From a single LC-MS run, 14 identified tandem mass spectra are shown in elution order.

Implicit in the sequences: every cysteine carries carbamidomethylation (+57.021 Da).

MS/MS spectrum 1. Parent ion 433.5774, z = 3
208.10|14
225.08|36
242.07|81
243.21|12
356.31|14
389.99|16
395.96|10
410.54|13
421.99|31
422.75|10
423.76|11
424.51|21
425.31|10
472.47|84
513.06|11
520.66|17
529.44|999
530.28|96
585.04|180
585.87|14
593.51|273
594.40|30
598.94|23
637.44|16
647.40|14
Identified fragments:
472.47,y9 2+
529.44,y10 2+ +N
593.51,y11 2+ +Q
242.07,b2 +IQ
225.08,b2-NH3
Rank 1: IQNAANRAIAEK (confidence 90%)
Elemental formula: C54H95N19O18; Theoretical neutral mass: 1297.7102 Da; Stretches of unproven order: A4-K12

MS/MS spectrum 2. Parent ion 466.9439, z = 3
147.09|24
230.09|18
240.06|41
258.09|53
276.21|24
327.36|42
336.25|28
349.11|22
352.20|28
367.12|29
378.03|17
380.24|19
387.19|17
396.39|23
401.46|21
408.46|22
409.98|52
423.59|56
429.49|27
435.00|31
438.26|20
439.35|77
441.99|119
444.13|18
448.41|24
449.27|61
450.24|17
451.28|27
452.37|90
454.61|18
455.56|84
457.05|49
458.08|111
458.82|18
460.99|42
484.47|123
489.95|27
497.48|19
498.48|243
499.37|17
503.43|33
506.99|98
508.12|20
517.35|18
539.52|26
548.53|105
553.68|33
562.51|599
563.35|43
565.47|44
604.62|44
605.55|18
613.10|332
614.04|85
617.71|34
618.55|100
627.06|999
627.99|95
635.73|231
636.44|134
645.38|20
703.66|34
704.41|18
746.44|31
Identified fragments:
147.09,y1 +K
276.21,y2 +E
746.44,y7
565.47,y10 2+ +NLR
441.99,b8 2+
498.48,b9 2+ +I
562.51,b10 2+ +Q
627.06,b11 2+ +E
636.44,b5-NH3
Rank 1: LRNLRTGAIQEK (confidence 99%)
Elemental formula: C59H107N21O18; Theoretical neutral mass: 1397.8103 Da; Stretches of unproven order: L1-R2, N3-R5, T6-A8

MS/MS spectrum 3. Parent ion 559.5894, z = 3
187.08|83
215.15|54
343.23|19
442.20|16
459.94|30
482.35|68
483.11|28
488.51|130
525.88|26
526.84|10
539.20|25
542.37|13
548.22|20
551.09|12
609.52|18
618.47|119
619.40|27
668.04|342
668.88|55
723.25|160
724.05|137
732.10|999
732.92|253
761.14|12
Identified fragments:
459.94,y7 2+
618.47,y10 2+ +EGM
668.04,y11 2+ +V
732.10,y12 2+ +Q
488.51,y12 3+
215.15,b2 +TL
343.23,b3 +Q
187.08,a2
723.25,y12-H2O 2+ or y12-NH3 2+
Rank 1: TLQVEGMSCQHCVK (confidence 90%)
Elemental formula: C67H113N21O23S3; Theoretical neutral mass: 1675.7480 Da; Stretches of unproven order: T1-L2, E5-M7, S8-K14

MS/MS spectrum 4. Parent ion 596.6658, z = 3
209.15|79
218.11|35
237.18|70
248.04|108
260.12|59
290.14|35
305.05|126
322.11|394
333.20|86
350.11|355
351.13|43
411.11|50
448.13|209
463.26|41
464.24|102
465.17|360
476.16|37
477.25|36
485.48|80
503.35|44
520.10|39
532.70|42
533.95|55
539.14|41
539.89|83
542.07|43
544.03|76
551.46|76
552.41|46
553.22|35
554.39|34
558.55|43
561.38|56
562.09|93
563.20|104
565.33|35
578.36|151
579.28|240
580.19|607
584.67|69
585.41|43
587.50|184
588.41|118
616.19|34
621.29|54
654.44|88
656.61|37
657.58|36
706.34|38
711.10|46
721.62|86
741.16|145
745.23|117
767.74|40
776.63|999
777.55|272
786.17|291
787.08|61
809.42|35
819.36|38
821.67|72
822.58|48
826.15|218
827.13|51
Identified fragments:
218.11,y2 +AK
476.16,y4 +EE
706.34,y6 +TE
819.36,y7 +I
580.19,y10 2+ +RLA
741.16,y13 2+ +HLA
776.63,y14 2+ +A
826.15,y15 2+ +V
237.18,b2 +HV
721.62,b13 2+
786.17,b14 2+ +E
290.14,b3-H2O
209.15,a2
Rank 1: HVAHLARLAITEEEAK (confidence 99%)
Elemental formula: C78H130N24O24; Theoretical neutral mass: 1786.9690 Da; Stretches of unproven order: H4-A6, R7-A9, T11-E12, A15-K16

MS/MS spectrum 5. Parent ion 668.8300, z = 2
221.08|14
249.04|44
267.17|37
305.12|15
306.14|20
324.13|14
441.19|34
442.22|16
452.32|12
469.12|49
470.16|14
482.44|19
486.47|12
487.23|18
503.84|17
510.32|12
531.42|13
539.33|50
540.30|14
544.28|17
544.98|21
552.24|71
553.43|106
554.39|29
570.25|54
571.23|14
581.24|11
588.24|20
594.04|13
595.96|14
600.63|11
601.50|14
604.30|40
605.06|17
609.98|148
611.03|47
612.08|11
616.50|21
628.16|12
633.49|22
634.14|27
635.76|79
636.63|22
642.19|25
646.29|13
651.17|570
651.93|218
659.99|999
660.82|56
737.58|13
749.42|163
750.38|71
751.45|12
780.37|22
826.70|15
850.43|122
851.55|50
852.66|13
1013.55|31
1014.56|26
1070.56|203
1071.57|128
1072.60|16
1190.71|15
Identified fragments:
539.33,y5
749.42,y7 +PI
850.43,y8 +T
1013.55,y9 +Y
1070.56,y10 +G
604.30,y11 2+ +H
267.17,b2 +EH
249.04,b2-H2O
306.14,b3-H2O
469.12,b4-H2O
570.25,b5-H2O
780.37,b7-H2O
659.99,p-H2O 2+
470.16,b4-H2O 13C
540.30,y5 13C
571.23,b5-H2O 13C
750.38,y7 13C
851.55,y8 13C
1071.57,y10 13C
Rank 1: EHGYTPISFGTK (confidence 99%)
Elemental formula: C61H89N15O19; Theoretical neutral mass: 1335.6459 Da; Stretches of unproven order: P6-I7, S8-K12

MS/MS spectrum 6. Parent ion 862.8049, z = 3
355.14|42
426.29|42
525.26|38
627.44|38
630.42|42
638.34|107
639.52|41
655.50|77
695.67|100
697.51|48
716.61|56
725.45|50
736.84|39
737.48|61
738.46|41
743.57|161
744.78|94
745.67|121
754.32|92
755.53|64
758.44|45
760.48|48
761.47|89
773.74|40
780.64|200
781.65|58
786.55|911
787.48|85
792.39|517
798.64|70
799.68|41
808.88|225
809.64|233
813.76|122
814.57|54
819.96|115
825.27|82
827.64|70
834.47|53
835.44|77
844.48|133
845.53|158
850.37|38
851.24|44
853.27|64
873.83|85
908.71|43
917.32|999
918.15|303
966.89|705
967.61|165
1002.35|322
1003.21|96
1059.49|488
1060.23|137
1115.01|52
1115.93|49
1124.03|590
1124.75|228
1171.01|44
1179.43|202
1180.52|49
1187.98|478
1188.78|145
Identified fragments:
627.44,y6
695.67,y12 2+
780.64,y14 2+ +AV
808.88,y15 2+ +G
873.83,y16 2+ +E
917.32,y17 2+ +S
966.89,y18 2+ +V
1002.35,y19 2+ +A
1059.49,y20 2+ +N
1124.03,y21 2+ +E
1187.98,y22 2+ +Q
825.27,y23 3+ +V
655.50,b6
754.32,b7 +V
967.61,y9-H2O
638.34,b6-NH3
792.39,y22 3+ or b15-H2O 2+
639.52,b6-NH3 13C
Rank 1: LVQENAVSEGAVYIQTTRGVAPRK (confidence 99%)
Elemental formula: C112H188N34O36; Theoretical neutral mass: 2585.3925 Da; Stretches of unproven order: A11-V12, Y13-R18, G19-K24

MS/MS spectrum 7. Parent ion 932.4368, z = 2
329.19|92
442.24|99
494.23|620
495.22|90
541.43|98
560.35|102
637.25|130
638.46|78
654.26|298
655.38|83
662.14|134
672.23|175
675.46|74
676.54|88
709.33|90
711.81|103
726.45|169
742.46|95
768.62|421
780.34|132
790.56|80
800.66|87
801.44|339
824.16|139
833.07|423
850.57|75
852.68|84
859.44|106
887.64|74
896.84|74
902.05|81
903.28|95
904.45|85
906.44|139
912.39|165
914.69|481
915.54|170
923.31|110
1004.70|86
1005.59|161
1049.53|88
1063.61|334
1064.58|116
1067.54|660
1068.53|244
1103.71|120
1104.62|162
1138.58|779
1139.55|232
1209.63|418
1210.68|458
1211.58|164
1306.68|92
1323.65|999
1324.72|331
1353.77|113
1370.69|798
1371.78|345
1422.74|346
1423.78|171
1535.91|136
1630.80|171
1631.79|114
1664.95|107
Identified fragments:
494.23,y4
654.26,y5 +C
801.44,y6 +F
1067.54,y8 +HE
1138.58,y9 +A
1209.63,y10 +A
1323.65,y11 +N
1422.74,y12 +V
711.81,y12 2+
1535.91,y13 +L
768.62,y13 2+
1664.95,y14 +E
833.07,y14 2+
896.84,y15 2+ +Q
329.19,b3 +AQE
442.24,b4 +L
541.43,b5 +V
655.38,b6 +N
726.45,b7 +A
1063.61,b10 +AHE
1210.68,b11 +F
1370.69,b12 +C
1630.80,b14 +PY
859.44,b15 2+ +S
912.39,y7-H2O
1049.53,y8-H2O
1306.68,y11-NH3
709.33,b7-NH3
850.57,b15-H2O 2+
637.25,y5-NH3 or b6-H2O
923.31,p-H2O 2+
495.22,y4 13C
1064.58,b10 13C
1068.53,y8 13C
1139.55,y9 13C
1211.58,b11 13C
1324.72,y11 13C
1371.78,b12 13C
1423.78,y12 13C
1631.79,b14 13C
Rank 1: AQELVNAAHEFCPYSK (confidence 99%)
Elemental formula: C82H122N22O26S; Theoretical neutral mass: 1862.8621 Da; Stretches of unproven order: H9-E10, P13-Y14

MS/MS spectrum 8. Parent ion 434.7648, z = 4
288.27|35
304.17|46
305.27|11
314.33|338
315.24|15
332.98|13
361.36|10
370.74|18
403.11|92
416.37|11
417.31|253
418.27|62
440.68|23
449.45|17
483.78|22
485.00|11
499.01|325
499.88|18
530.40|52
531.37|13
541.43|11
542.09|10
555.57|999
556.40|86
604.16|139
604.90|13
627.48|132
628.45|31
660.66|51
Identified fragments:
288.27,y2 +LR
417.31,y3 +E
530.40,y4 +I
627.48,y5 +P
314.33,y5 2+
499.01,b9 2+
555.57,b10 2+ +I
604.16,b11 2+ +P
403.11,b11 3+
660.66,b12 2+ +I
418.27,y3 13C
531.37,y4 13C
628.45,y5 13C
Rank 1: KVDELGRVVIPIELR (confidence 90%)
Elemental formula: C78H138N22O22; Theoretical neutral mass: 1735.0356 Da; Stretches of unproven order: K1-V9, L14-R15

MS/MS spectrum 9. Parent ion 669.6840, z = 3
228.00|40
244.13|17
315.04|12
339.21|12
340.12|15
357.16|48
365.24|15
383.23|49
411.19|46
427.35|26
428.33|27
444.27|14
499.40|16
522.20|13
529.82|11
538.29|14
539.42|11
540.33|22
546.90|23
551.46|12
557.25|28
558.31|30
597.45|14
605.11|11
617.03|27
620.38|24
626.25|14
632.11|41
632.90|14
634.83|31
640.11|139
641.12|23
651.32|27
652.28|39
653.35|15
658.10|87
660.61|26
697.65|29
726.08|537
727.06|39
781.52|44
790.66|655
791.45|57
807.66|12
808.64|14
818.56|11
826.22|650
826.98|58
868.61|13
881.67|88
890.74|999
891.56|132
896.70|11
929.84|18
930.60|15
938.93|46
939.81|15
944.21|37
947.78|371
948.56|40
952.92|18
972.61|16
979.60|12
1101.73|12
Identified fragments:
558.31,y10 2+
640.11,y11 2+ +Y
697.65,y12 2+ +D
726.08,y13 2+ +G
790.66,y14 2+ +E
826.22,y15 2+ +A
890.74,y16 2+ +E
947.78,y17 2+ +N
228.00,b2 +IN
357.16,b3 +E
428.33,b4 +A
557.25,b5 +E
781.52,y14-H2O 2+
881.67,y16-H2O 2+
411.19,b4-NH3
540.33,b5-NH3
Rank 1: INEAEGDYGLSRLSELIK (confidence 99%)
Elemental formula: C87H143N23O31; Theoretical neutral mass: 2006.0320 Da; Stretches of unproven order: G9-K18

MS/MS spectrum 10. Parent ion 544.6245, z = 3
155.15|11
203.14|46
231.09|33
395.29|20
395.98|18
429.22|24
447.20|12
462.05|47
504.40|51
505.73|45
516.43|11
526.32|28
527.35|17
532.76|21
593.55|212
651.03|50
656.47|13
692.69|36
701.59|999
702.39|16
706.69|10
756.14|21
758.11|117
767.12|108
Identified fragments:
395.29,y6 2+
593.55,y10 2+
651.03,y11 2+ +D
701.59,y12 2+ +T
767.12,y13 2+ +M
231.09,b2 +VM
447.20,b4 +TD
758.11,y13-H2O 2+
429.22,b4-H2O
526.32,b5-H2O
203.14,a2
Rank 1: VMTDPIADMLTRIR (confidence 90%)
Elemental formula: C69H122N20O21S2; Theoretical neutral mass: 1630.8535 Da; Stretches of unproven order: P5-D8, M9-R14

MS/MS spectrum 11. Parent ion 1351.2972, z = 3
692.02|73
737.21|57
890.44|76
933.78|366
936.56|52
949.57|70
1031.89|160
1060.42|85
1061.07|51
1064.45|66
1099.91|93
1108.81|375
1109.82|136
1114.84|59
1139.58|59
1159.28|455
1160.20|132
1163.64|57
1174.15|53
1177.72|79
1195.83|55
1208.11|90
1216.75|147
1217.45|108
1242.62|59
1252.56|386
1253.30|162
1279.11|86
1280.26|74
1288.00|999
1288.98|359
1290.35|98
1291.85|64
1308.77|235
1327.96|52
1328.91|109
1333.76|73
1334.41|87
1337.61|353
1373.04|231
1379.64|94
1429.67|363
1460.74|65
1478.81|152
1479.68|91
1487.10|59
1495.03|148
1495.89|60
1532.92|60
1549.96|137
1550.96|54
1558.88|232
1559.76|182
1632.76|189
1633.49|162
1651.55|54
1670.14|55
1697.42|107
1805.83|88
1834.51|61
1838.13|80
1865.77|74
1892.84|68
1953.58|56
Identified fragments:
949.57,y8
933.78,y16 2+
1031.89,y18 2+ +PV
1060.42,y19 2+ +G
1108.81,y20 2+ +P
1159.28,y21 2+ +T
1252.56,y23 2+ +AD
1288.00,y24 2+ +A
1337.61,y25 2+ +V
1373.04,y26 2+ +A
1429.67,y27 2+ +L
1495.03,y28 2+ +M
1558.88,y29 2+ +Q
1632.76,y30 2+ +F
1327.96,y37 3+
936.56,b9
1064.45,b10 +Q
1195.83,b11 +M
1308.77,b12 +L
1379.64,b13 +A
1478.81,b14 +V
1549.96,b15 +A
1953.58,b37 2+
1099.91,y20-H2O 2+
1460.74,b14-H2O
1532.92,b15-NH3
1216.75,y22 2+ or y10-NH3
1479.68,b14 13C
1550.96,b15 13C
Rank 1: AVSEGDTEFQMLAVAADTPGPVSPCGACRQVISELCTK (confidence 90%)
Elemental formula: C169H275N47O60S4; Theoretical neutral mass: 4050.8795 Da; Stretches of unproven order: V2-E8, A16-D17, P21-V22, S23-Q30, V31-T37

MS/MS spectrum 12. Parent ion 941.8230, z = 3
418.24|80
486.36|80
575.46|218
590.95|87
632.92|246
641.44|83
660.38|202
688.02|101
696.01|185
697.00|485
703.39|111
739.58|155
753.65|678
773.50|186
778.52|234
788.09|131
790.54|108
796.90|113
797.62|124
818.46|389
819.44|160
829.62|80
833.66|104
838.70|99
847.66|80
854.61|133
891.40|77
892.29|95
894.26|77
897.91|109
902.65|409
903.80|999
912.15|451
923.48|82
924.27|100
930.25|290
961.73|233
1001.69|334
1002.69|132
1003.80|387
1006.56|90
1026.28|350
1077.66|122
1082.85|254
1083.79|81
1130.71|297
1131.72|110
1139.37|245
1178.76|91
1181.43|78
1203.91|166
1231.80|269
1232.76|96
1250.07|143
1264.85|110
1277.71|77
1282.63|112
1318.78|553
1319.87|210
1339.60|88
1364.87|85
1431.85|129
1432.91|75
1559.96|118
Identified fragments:
418.24,y4
773.50,y7 +ILE
902.65,y8 +E
1001.69,y9 +V
1130.71,y10 +E
1231.80,y11 +T
1318.78,y12 +S
1431.85,y13 +L
1559.96,y14 +Q
1003.80,y18 2+
1181.43,y21 2+ +RQA
1250.07,y22 2+ +H
833.66,y22 3+
903.80,y24 3+ +PI
818.46,b7
575.46,b10 2+ +PSF
632.92,b11 2+ +D
697.00,b12 2+ +Q
753.65,b13 2+ +L
847.66,b15 2+ +ST
912.15,b16 2+ +E
961.73,b17 2+ +V
1026.28,b18 2+ +E
1082.85,b19 2+ +I
1139.37,b20 2+ +L
1203.91,b21 2+ +E
1282.63,b23 2+ +TG
688.02,b12-H2O 2+
790.54,a7
788.09,b14-H2O 2+ or y21 3+
819.44,b7 13C
1002.69,y9 13C
1131.72,y10 13C
1232.76,y11 13C
1319.87,y12 13C
1432.91,y13 13C
Rank 1: DPIHRQAPSFDQLSTEVEILETGIK (confidence 99%)
Elemental formula: C124H199N33O42; Theoretical neutral mass: 2822.4450 Da; Stretches of unproven order: P2-I3, R5-A7, P8-F10, T22-G23, I24-K25

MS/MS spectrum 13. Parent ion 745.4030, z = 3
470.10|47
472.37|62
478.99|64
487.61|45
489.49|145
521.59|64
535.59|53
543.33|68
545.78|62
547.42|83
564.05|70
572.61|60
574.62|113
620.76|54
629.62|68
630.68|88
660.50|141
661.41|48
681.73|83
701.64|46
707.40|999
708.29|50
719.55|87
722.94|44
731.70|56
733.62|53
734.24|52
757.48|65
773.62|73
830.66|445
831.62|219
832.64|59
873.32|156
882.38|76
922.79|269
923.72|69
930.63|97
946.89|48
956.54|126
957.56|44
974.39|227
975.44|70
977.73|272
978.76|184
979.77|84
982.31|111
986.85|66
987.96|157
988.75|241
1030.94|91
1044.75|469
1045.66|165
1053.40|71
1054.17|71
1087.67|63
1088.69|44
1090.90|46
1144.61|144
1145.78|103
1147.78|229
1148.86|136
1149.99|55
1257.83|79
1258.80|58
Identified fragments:
547.42,y4
660.50,y5 +L
773.62,y6 +L
830.66,y7 +G
977.73,y8 +F
489.49,y8 2+
1090.90,y9 +L
1147.78,y10 +G
574.62,y10 2+
681.73,y12 2+ +TI
946.89,y17 2+
982.31,y18 2+ +A
707.40,y19 3+ +R
472.37,b4
543.33,b5 +A
974.39,b9
1087.67,b10 +I
1144.61,b11 +G
1257.83,b12 +L
629.62,b12 2+
922.79,b17 2+
987.96,b18 2+ +M
1044.75,b19 2+ +L
956.54,b9-H2O
873.32,b8 or y16-H2O 2+
661.41,y5 13C
831.62,y7 13C
975.44,b9 13C
978.76,y8 13C
1088.69,b10 13C
1145.78,b11 13C
1148.86,y10 13C
1258.80,b12 13C
Rank 1: DRAEASNETIGLFGLLRMLK (confidence 99%)
Elemental formula: C97H164N28O30S; Theoretical neutral mass: 2233.1889 Da; Stretches of unproven order: S6-E8

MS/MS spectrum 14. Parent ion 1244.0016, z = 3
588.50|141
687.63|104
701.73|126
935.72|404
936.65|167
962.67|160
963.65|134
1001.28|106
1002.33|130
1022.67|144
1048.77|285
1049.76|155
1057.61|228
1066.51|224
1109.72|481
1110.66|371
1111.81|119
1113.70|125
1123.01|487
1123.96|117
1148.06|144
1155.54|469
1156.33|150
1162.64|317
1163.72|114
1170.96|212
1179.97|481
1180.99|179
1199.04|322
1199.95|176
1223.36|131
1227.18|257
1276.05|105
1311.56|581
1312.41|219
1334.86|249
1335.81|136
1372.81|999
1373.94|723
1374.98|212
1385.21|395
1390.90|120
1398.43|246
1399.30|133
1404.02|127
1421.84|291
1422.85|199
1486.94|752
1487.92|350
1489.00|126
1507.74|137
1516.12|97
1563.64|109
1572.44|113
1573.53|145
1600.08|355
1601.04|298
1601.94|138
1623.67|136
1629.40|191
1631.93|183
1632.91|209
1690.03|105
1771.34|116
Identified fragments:
588.50,y5
935.72,y8 +SFI
1048.77,y9 +L
1162.64,y10 +N
1372.81,y12 +PL
1486.94,y13 +N
1600.08,y14 +L
1155.54,y22 2+
1199.04,y23 2+ +S
1311.56,y26 2+ +PGA
1385.21,y27 2+ +M[Oxidation]
1623.67,y32 2+
962.67,b9
1109.72,b10 +M[Oxidation]
1334.86,b13 +PGA
1421.84,b14 +S
1631.93,b16 +PI
1066.51,b22 2+
1123.01,b23 2+ +L
1179.97,b24 2+ +N
1398.43,b28 2+
1113.70,b23-H2O 2+
1170.96,b24-H2O 2+
1276.05,b26-H2O 2+ or y11
936.65,y8 13C
1049.76,y9 13C
1110.66,b10 13C
1163.72,y10 13C
1335.81,b13 13C
1373.94,y12 13C
1422.85,b14 13C
1487.92,y13 13C
1601.04,y14 13C
1632.91,b16 13C
Rank 1: LEELGVHAIM[Oxidation]PGASPIGSGQGILNPLNLSFIIEQAK (confidence 90%)
Elemental formula: C167H273N43O51S; Theoretical neutral mass: 3728.9811 Da; Stretches of unproven order: L1-L4, G5-I9, P11-A13, P15-I16, G17-I22, P25-L26, S29-I31, I32-K36

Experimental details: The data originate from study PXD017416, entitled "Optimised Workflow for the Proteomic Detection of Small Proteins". Taxon: Bacillus subtilis subsp. subtilis str. 168. Cells sonicated; optional small-protein enrichment on 8.5 nm pore styrene-divinylbenzene resin; TCEP/iodoacetamide; digestion with trypsin, Lys-C or Arg-C (RapiGest in main experiment); C18 tips; nanoLC C18 20 cm; top20 CID on Orbitrap Elite or top10 HCD on Q Exactive. The sample: strain: 168 trp+; material: cells (intracellular proteins); extract: Lys-C digest; method: LTQ Orbitrap Elite, CID. Enzymatic digestion was performed using trypsin. MS2 fragmentation method: CID. Fragment tolerance: 0.5 m/z.